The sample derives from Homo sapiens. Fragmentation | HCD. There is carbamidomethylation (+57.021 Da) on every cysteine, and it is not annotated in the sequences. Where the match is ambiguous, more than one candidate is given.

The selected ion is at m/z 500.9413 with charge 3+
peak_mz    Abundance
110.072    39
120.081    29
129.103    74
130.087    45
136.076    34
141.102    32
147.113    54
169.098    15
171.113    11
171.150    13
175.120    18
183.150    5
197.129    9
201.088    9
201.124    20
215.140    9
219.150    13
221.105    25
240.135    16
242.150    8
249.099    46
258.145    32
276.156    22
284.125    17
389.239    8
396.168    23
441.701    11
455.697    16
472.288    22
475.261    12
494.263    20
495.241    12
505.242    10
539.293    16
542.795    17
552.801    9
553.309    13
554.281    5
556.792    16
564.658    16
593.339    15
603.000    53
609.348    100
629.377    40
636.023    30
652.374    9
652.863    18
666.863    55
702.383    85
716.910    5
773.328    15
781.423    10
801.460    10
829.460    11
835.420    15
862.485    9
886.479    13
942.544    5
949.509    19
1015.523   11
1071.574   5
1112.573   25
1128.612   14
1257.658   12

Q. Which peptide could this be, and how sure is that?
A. PADIRLPEGYLEK
Confidence: 0.99
Could also be: none found

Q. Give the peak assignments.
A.
  147.113 y(1) +K
  276.156 y(2) +E
  389.239 y(3) +L
  835.420 y(7)
  552.801 y(9)^2 +RL
  609.348 y(10)^2 +I
  666.863 y(11)^2 +D
  702.383 y(12)^2 +A
  169.098 b(2) +PA
  284.125 b(3) +D
  553.309 b(5) +IR
  949.509 b(9)
  475.261 b(9)^2
  1112.573 b(10) +Y
  556.792 b(10)^2
  129.103 y(1)-H2O
  130.087 y(1)-NH3
  258.145 y(2)-H2O
  141.102 a(2)
  136.076 imm Y

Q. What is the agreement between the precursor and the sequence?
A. The m/z calculates to 500.9401, so the error is +2.4 ppm.

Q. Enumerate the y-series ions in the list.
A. y1, y2, y3, y7, y9, y10, y11 and y12.